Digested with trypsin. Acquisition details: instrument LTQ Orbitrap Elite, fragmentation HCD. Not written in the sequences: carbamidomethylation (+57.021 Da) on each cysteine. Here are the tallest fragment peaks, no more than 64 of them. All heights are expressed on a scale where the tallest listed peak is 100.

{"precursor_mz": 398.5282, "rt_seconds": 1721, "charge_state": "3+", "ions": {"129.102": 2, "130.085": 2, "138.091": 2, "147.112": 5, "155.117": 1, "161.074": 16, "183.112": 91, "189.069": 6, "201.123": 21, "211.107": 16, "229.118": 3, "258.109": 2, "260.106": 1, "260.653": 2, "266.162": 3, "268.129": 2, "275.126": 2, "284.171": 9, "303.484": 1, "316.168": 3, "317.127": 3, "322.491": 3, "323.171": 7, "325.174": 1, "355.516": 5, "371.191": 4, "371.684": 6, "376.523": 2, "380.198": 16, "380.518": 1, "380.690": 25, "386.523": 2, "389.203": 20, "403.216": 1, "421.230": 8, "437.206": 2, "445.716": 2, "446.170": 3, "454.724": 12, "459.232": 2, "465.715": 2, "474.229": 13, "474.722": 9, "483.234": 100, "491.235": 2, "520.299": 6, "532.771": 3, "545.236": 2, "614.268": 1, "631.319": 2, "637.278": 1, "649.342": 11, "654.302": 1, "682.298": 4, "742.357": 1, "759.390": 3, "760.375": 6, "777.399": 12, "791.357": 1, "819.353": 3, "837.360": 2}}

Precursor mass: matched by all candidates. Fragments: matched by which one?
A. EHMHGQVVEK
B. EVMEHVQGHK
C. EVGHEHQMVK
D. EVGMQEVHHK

Which one? D, EVGMQEVHHK. Match counts for b and y ions: 3 for A, 5 for B, 5 for C and 14 for D.

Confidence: 0.99
Peaks accounted for: 483.234 -> y8++, 380.690 -> y6-NH3++, 201.123 -> a2, 389.203 -> y6++, 161.074 -> internal-GM-CO, 380.198 -> y6-H2O++, 211.107 -> b2-H2O, 474.229 -> y8-H2O++, 777.399 -> y6, 454.724 -> y7++, 649.342 -> y5, 474.722 -> y8-NH3++, 284.171 -> y2, 421.230 -> y3, 189.069 -> internal-GM, 520.299 -> y4, 760.375 -> y6-NH3, 147.112 -> y1, 355.516 -> y9+++, 266.162 -> y2-H2O, 317.127 -> internal-GMQ, 322.491 -> y8+++, 446.170 -> internal-GMQE, 316.168 -> y5-H2O++, 229.118 -> b2, 759.390 -> y6-H2O, 532.771 -> y9++, 129.102 -> y1-H2O, 258.109 -> internal-QE, 130.085 -> y1-NH3, 275.126 -> internal-HH, 445.716 -> y7-H2O++, 260.653 -> y4++, 545.236 -> b5, 268.129 -> b3-H2O, 260.106 -> internal-MQ, 325.174 -> y5++, 303.484 -> y7+++